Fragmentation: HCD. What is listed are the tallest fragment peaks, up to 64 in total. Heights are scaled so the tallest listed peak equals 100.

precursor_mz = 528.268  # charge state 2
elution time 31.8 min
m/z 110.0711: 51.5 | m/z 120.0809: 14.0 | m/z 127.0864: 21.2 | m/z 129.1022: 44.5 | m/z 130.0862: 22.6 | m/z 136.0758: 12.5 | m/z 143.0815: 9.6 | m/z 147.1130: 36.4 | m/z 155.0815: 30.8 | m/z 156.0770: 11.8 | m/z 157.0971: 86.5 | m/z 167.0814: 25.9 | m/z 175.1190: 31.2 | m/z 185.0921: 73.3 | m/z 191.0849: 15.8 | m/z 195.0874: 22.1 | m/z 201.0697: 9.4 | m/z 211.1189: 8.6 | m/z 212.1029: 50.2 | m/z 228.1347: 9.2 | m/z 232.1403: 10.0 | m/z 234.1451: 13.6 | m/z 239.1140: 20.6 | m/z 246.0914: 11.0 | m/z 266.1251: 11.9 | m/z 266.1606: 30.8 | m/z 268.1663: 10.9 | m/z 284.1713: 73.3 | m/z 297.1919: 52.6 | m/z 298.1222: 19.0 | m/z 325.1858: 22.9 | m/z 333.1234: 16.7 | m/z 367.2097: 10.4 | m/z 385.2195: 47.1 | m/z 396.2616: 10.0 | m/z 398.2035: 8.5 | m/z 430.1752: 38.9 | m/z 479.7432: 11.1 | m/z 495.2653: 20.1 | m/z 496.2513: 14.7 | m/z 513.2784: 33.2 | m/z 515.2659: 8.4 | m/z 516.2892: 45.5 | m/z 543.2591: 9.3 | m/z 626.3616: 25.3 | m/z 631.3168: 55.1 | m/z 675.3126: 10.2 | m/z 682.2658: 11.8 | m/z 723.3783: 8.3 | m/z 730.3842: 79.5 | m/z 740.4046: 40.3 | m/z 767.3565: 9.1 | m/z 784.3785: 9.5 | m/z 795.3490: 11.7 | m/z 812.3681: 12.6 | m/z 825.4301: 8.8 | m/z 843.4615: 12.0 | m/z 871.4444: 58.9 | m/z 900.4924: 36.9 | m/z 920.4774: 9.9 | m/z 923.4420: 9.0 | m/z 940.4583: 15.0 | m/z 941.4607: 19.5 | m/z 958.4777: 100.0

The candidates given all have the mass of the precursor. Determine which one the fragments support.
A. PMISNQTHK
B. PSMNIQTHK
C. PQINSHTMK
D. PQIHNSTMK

B, PSMNIQTHK. b and y ion matches: 7 for A, 12 for B, 3 for C and 3 for D.

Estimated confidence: high, 99%
Labelled peaks: 147.1130 [y1] | 284.1713 [y2] | 385.2195 [y3] | 513.2784 [y4] | 626.3616 [y5] | 740.4046 [y6] | 871.4444 [y7] | 958.4777 [y8] | 479.7432 [y8++] | 185.0921 [b2] | 430.1752 [b4] | 543.2591 [b5] | 129.1022 [y1-H2O] | 130.0862 [y1-NH3] | 266.1606 [y2-H2O] | 367.2097 [y3-H2O] | 495.2653 [y4-H2O] | 496.2513 [y4-NH3] | 723.3783 [y6-NH3] | 940.4583 [y8-H2O] | 167.0814 [b2-H2O] | 298.1222 [b3-H2O] | 157.0971 [a2] | 515.2659 [a5] | 211.1189 [int(TH-CO)] | 228.1347 [int(NI)] | 239.1140 [int(TH)] | 246.0914 [int(MN)] | 333.1234 [int(SMN)] | 110.0711 [immonium H]